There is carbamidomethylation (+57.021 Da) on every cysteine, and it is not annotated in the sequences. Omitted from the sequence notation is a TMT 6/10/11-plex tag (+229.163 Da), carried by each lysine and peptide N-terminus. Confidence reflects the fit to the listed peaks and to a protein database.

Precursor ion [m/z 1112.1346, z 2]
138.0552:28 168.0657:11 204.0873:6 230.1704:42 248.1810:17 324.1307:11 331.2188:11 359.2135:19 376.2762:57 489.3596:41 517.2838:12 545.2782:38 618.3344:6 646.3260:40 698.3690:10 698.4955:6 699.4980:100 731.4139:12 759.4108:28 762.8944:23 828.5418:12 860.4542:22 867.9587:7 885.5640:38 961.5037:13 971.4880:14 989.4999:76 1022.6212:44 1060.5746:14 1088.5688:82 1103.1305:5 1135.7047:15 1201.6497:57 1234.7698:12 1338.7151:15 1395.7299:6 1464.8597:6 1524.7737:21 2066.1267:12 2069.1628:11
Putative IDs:
1) EGETITEVIHGEPIIK - 99%
PTMs: only the fixed ones
Formula: C94[13C]8H169N21[15N]2O31
Theoretical neutral mass: 2222.2564 Da
Explained intensity: 91%
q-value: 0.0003
Observed mass: 2222.255 Da
Stretches of unproven order: G2-E3, P13-I14
Marked peaks:
138.0552 28 ?
168.0657 11 ?
204.0873 6 ?
230.1704 42 intact tag
248.1810 17 ?
324.1307 11 int(HGE)
331.2188 11 a1
359.2135 19 b1
376.2762 57 y1
489.3596 41 y2
517.2838 12 a3
545.2782 38 b3
618.3344 6 a4
646.3260 40 b4
698.3690 10 b11(2+)
698.4955 6 ?
699.4980 100 y4
731.4139 12 a5
759.4108 28 b5
762.8944 23 b12(2+)
828.5418 12 y5
860.4542 22 b6
867.9587 7 b14(2+)
885.5640 38 y6
961.5037 13 a7
971.4880 14 b7-H2O
989.4999 76 b7
1022.6212 44 y7
1060.5746 14 a8
1088.5688 82 b8
1103.1305 5 p-H2O(2+)
1135.7047 15 y8
1201.6497 57 b9
1234.7698 12 y9
1338.7151 15 b10
1395.7299 6 b11
1464.8597 6 y11
1524.7737 21 b12
2066.1267 12 ?
2069.1628 11 ?

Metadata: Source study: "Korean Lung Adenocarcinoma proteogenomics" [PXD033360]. The biological material was derived from Homo sapiens. Sample conditions: material: lung tissue; clinical group: never-smoker lung adenocarcinoma without EGFR or ALK alteration; extract: tryptic peptides, high-pH reversed-phase fraction, global proteome; fraction: 22. The protein sample was treated with trypsin for digestion. Spectra were acquired by HCD fragmentation; the instrument was Q Exactive.